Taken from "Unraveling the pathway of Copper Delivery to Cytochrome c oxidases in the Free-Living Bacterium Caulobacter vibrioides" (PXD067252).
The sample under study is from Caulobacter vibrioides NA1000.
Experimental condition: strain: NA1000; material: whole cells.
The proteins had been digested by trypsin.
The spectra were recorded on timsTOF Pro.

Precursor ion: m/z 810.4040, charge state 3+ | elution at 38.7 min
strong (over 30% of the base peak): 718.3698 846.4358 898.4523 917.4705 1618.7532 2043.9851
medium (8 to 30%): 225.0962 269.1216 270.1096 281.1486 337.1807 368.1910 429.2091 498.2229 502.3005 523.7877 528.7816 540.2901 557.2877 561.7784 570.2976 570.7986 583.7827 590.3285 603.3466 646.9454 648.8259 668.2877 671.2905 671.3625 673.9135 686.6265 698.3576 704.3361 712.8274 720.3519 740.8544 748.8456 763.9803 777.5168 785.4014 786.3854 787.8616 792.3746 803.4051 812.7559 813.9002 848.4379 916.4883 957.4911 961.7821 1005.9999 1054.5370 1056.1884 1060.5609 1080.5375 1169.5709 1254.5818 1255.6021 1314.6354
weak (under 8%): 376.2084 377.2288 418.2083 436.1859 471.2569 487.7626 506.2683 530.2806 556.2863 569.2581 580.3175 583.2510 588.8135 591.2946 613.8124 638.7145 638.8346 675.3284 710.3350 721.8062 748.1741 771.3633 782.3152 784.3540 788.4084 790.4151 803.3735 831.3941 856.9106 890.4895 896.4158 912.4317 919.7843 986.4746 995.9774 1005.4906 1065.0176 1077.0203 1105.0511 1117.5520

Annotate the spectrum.
b3-H2O (269.1216), b3-NH3 (270.1096), b4-H2O (368.1910), int. VGFN (418.2083), y4 (502.3005), y5 (603.3466), b7 (704.3361), y6 (718.3698), y14-NH3++ (748.8456), b8-H2O (785.4014), b8-NH3 (786.3854), b8 (803.4051), y15++ (813.9002), y7 (846.4358), b9 (916.4883), y8 (917.4705), y9 (1080.5375), y11 (1254.5818), y19 (2043.9851)

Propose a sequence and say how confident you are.
1. NATVGFNVIGTTSSYAQDTNQLK, probability 0.99

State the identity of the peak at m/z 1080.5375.
At m/z 1080.5375 the ion is y9, which denotes the last 9 residues (YAQDTNQLK), charge 1+.

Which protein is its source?
TonB-dependent receptor (CCNA_03249, A0A0H3CBW4), residues 752 to 774 (shared; other genes: 1).

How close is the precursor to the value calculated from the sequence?
Theory gives m/z 810.4030; the error is then +1.3 ppm.